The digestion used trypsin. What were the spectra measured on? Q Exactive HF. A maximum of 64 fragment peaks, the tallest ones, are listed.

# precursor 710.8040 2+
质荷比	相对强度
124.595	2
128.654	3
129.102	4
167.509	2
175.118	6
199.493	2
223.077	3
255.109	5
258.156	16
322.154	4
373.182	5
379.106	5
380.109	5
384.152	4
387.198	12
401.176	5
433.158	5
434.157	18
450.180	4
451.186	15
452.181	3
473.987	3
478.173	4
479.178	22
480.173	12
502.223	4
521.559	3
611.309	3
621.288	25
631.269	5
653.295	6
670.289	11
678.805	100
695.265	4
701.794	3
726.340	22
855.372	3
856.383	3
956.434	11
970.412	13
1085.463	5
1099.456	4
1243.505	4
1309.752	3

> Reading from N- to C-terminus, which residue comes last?
R, arginine.

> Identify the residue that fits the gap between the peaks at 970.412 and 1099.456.
The match is glutamate (E): gap 129.044, residue mass 129.043.

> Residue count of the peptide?
11 residues in total.

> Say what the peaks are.
| m/z | ion |
|---|---|
| 175.118 | y1 |
| 322.154 | y2 |
| 695.265 | y5 |
| 653.295 | y10++ |
| 401.176 | b3 |
| 611.309 | b5 |
| 726.340 | b6 |
| 855.372 | b7 |
| 970.412 | b8 |
| 1099.456 | b9 |
| 258.156 | y2-CH4SO |
| 387.198 | y3-CH4SO |
| 502.223 | y4-CH4SO |
| 631.269 | y5-CH4SO |
| 956.434 | y8-CH4SO |
| 621.288 | y10-CH4SO++ |
| 255.109 | b2-NH3 |
| 384.152 | b3-NH3 |
| 373.182 | a3 |
| 678.805 | parent-CH4SO++ |
| 701.794 | parent-H2O++ |
| 856.383 | b7 M+1 |

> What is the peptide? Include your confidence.
* DREPIDEDEM[+15.9949]R	0.99

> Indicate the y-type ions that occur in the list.
y1, y2, y5 and y10.

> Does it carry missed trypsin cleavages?
Count: 1. Location: after R2.

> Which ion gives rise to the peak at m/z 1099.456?
The ion b9 gives the peak at m/z 1099.456; it corresponds to the first 9 residues (DREPIDEDE), charge 1+.

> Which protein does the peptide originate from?
DNA/RNA-binding protein ALBA1 (ALBA1, Q8IAX8), residues 4 to 14.